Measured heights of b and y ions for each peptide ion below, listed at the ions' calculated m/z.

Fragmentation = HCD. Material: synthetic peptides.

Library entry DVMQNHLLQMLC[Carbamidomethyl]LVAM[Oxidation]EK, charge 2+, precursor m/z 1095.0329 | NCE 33
> 147.113 42 [y1]
> 215.103 42 [b2]
> 276.155 39 [y2]
> 346.143 31 [b3]
> 423.191 77 [y3]
> 494.228 100 [y4]
> 540.269 21 [b9++]
> 588.245 23 [b5]
> 593.296 33 [y5]
> 605.789 30 [b10++]
> 706.380 21 [y6]
> 725.304 99 [b6]
> 838.388 91 [b7]
> 951.472 77 [b8]
> 1079.530 74 [b9]
> 1210.571 61 [b10]
> 1323.655 49 [b11]

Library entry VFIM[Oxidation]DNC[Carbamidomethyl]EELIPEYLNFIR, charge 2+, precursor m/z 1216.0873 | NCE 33
> 175.119 9 [y1]
> 247.144 11 [b2]
> 288.203 3 [y2]
> 360.228 4 [b3]
> 435.271 3 [y3]
> 549.314 4 [y4]
> 622.291 2 [b5]
> 662.398 3 [y5]
> 825.462 8 [y6]
> 1051.557 100 [y8]
> 1164.641 15 [y9]
> 1277.725 8 [y10]
> 1406.768 7 [y11]
> 1535.810 4 [y12]

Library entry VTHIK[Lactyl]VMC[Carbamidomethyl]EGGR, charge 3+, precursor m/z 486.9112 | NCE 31
> 175.119 26 [y1]
> 201.123 9 [b2]
> 209.606 1 [y4++]
> 232.140 10 [y2]
> 289.162 96 [y3]
> 326.195 48 [b5++]
> 338.182 35 [b3]
> 375.729 22 [b6++]
> 418.204 98 [y4]
> 451.266 36 [b4]
> 504.734 1 [y8++]
> 642.807 1 [b11++]
> 651.382 100 [b5]
> 750.451 99 [b6]
> 881.491 13 [b7]

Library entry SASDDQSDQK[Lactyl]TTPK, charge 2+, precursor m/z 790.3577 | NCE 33
> 147.113 43 [y1]
> 159.076 51 [b2]
> 244.166 100 [y2]
> 345.213 29 [y3]
> 646.377 35 [y5]
> 889.463 33 [y7]
> 976.495 93 [y8]

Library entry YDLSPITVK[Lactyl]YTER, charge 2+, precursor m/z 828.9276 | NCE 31
> 175.119 100 [y1]
> 279.098 78 [b2]
> 304.162 11 [y2]
> 392.182 22 [b3]
> 479.214 17 [b4]
> 545.295 10 [b9++]
> 568.273 17 [y4]
> 576.266 3 [b5]
> 589.824 10 [y9++]
> 689.350 1 [b6]
> 768.389 42 [y5]
> 867.457 18 [y6]
> 968.505 25 [y7]
> 1081.589 22 [y8]
> 1089.583 13 [b9]
> 1178.642 39 [y9]
> 1265.674 11 [y10]

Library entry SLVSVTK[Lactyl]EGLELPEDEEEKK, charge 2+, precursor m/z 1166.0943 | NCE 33
> 147.113 4 [y1]
> 201.123 42 [b2]
> 275.208 9 [y2]
> 300.192 20 [b3]
> 387.224 17 [b4]
> 404.250 7 [y3]
> 486.292 3 [b5]
> 533.293 8 [y4]
> 587.340 6 [b6]
> 662.336 20 [y5]
> 777.362 11 [y6]
> 906.405 3 [y7]
> 916.499 4 [b8]
> 973.520 4 [b9]
> 1003.458 100 [y8]
> 1016.502 3 [y17++]
> 1066.036 3 [y18++]
> 1116.542 31 [y9]
> 1215.647 2 [b11]
> 1245.584 19 [y10]
> 1358.669 7 [y11]
> 1415.690 35 [y12]
> 1544.733 25 [y13]
> 1744.849 7 [y14]
> 1845.896 13 [y15]

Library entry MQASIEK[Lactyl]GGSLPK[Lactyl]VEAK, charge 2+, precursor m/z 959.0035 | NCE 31
> 147.113 10 [y1]
> 218.150 17 [y2]
> 260.106 70 [b2]
> 331.143 44 [b3]
> 347.193 22 [y3]
> 418.175 17 [b4]
> 446.261 23 [y4]
> 472.277 1 [y8++]
> 529.298 1 [y10++]
> 531.250 6 [b10++]
> 531.260 6 [b5]
> 629.356 1 [y11++]
> 646.377 5 [y5]
> 660.302 6 [b6]
> 693.877 1 [y12++]
> 736.377 1 [b13++]
> 743.430 100 [y6]
> 829.454 1 [y15++]
> 856.514 10 [y7]
> 860.418 4 [b7]
> 893.483 5 [y16++]
> 917.440 3 [b8]
> 943.546 9 [y8]
> 974.461 2 [b9]
> 1000.567 17 [y9]
> 1057.589 77 [y10]
> 1061.493 3 [b10]
> 1174.577 2 [b11]
> 1257.705 27 [y11]
> 1386.747 24 [y12]
> 1471.746 1 [b13]
> 1499.832 5 [y13]
> 1586.864 7 [y14]
> 1657.901 4 [y15]
> 1699.857 1 [b15]
> 1770.894 1 [b16]

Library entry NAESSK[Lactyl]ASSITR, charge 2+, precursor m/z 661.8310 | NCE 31
> 175.119 42 [y1]
> 186.087 83 [b2]
> 276.167 25 [y2]
> 315.130 49 [b3]
> 389.251 15 [y3]
> 402.162 10 [b4]
> 417.738 6 [y7++]
> 461.254 2 [y8++]
> 476.283 19 [y4]
> 489.194 2 [b5]
> 563.315 77 [y5]
> 604.810 6 [y11++]
> 634.352 100 [y6]
> 834.468 39 [y7]
> 921.500 83 [y8]
> 934.411 3 [b9]
> 1008.532 84 [y9]
> 1137.575 94 [y10]
> 1208.612 1 [y11]

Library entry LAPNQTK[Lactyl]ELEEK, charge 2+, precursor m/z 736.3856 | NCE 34
> 147.113 21 [y1]
> 185.128 10 [b2]
> 276.155 28 [y2]
> 282.181 2 [b3]
> 405.198 15 [y3]
> 518.282 21 [y4]
> 538.777 2 [y8++]
> 595.799 5 [y9++]
> 644.325 100 [y10++]
> 647.325 24 [y5]
> 679.844 8 [y11++]
> 847.441 29 [y6]
> 948.488 47 [y7]
> 1076.547 30 [y8]
> 1190.590 46 [y9]
> 1287.643 27 [y10]
> 1358.680 1 [y11]

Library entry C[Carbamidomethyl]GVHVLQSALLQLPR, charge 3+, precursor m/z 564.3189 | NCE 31
> 175.119 33 [y1]
> 193.132 1 [y3++]
> 218.059 2 [b2]
> 227.597 1 [b4++]
> 257.161 8 [y4++]
> 272.172 40 [y2]
> 277.131 7 [b5++]
> 313.703 3 [y5++]
> 317.128 3 [b3]
> 333.673 6 [b6++]
> 370.245 2 [y6++]
> 385.256 54 [y3]
> 397.703 24 [b7++]
> 441.219 19 [b8++]
> 454.187 20 [b4]
> 476.737 5 [b9++]
> 513.309 100 [y9++]
> 513.314 100 [y4]
> 553.255 39 [b5]
> 626.398 98 [y5]
> 666.339 33 [b6]
> 739.482 47 [y6]
> 794.398 19 [b7]
> 810.520 11 [y7]
> 881.430 6 [b8]
> 897.552 18 [y8]
> 952.467 20 [b9]
> 1025.610 2 [y9]
> 1065.551 15 [b10]
> 1178.635 1 [b11]

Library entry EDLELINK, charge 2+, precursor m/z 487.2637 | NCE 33
> 147.113 21 [y1]
> 244.166 1 [y4++]
> 245.077 25 [b2]
> 261.156 100 [y2]
> 358.161 11 [b3]
> 365.229 1 [y6++]
> 374.240 41 [y3]
> 487.324 59 [y4]
> 600.288 1 [b5]
> 616.366 45 [y5]
> 729.451 19 [y6]
> 844.477 6 [y7]

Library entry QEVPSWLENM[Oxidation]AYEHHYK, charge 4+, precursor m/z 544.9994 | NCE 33
> 147.113 88 [y1]
> 258.108 40 [b2]
> 292.651 4 [y4++]
> 310.176 53 [y2]
> 357.172 100 [y5++]
> 357.177 100 [b3]
> 438.704 11 [y6++]
> 447.235 47 [y3]
> 454.230 7 [b4]
> 474.222 10 [y7++]
> 484.219 3 [y11+++]
> 541.262 28 [b5]
> 547.740 23 [y8++]
> 584.294 40 [y4]
> 604.761 45 [y9++]
> 669.283 48 [y10++]
> 713.337 39 [y5]
> 725.825 46 [y11++]
> 727.341 43 [b6]
> 818.864 7 [y12++]
> 876.400 54 [y6]
> 947.437 48 [y7]
> 1094.472 7 [y8]
> 1208.515 10 [y9]

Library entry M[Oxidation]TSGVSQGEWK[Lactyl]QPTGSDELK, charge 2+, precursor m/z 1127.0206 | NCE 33
> 249.090 24 [b2]
> 492.212 10 [b5]
> 648.320 19 [y6]
> 846.420 100 [y8]
> 974.479 10 [y9]
> 1174.595 21 [y10]
> 1546.738 11 [y13]
> 1761.829 12 [y15]

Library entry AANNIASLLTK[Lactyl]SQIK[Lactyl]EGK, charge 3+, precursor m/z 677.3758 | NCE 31
> 143.081 22 [b2]
> 147.113 38 [y1]
> 167.092 13 [y3++]
> 204.134 55 [y2]
> 257.124 17 [b3]
> 333.177 45 [y3]
> 371.167 26 [b4]
> 387.721 4 [y6++]
> 431.237 7 [y7++]
> 484.251 28 [b5]
> 531.295 5 [y8++]
> 533.293 73 [y4]
> 555.289 26 [b6]
> 581.819 6 [y9++]
> 585.330 12 [b11++]
> 638.361 13 [y10++]
> 646.377 31 [y5]
> 755.405 20 [b8]
> 774.436 47 [y6]
> 861.468 100 [y7]
> 868.489 13 [b9]
> 944.523 5 [y16++]
> 969.536 11 [b10]
> 1061.584 47 [y8]
> 1162.631 51 [y9]
> 1256.684 3 [b12]
> 1275.715 5 [y10]